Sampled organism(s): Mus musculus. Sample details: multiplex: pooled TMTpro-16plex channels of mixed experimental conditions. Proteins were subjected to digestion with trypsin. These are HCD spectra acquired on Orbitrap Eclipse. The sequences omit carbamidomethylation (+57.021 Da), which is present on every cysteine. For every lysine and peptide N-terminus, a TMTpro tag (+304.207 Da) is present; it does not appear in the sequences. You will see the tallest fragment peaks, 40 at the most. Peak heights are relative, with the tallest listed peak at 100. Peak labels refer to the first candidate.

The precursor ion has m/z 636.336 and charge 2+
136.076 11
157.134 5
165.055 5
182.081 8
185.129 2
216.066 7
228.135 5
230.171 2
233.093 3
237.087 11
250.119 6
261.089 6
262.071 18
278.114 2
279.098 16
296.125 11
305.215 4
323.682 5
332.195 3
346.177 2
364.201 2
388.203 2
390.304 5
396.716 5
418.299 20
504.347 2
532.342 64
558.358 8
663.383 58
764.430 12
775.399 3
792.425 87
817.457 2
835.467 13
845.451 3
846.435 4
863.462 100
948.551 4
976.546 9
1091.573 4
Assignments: imm Y = 136.076; internal AI-CO = 157.134; y1 = 182.081; internal AI = 185.129; internal IN = 228.135; internal ME = 261.089; y2-H2O = 278.114; y2-NH3 = 279.098; y2 = 296.125; cleaved tag = 305.215; a1 = 390.304; b1 = 418.299; a2 = 504.347; b2 = 532.342; b3 = 663.383; a4 = 764.430; b4-NH3 = 775.399; b4 = 792.425; a5 = 835.467; b5-H2O = 845.451; b5-NH3 = 846.435; b5 = 863.462; a6 = 948.551; b6 = 976.546
Suggested sequence: LNMEAINY
Reliability: 0.99
Other possibilities: none found
Mods: only the fixed ones | Molecular formula: C50[13C]7H91N11[15N]2O17S | Source protein: Galectin-1 (Lgals1, P16045) | Precursor neutral mass: 1270.657 Da | Specificity: one end was not made by the enzyme | Order not shown by the fragments: none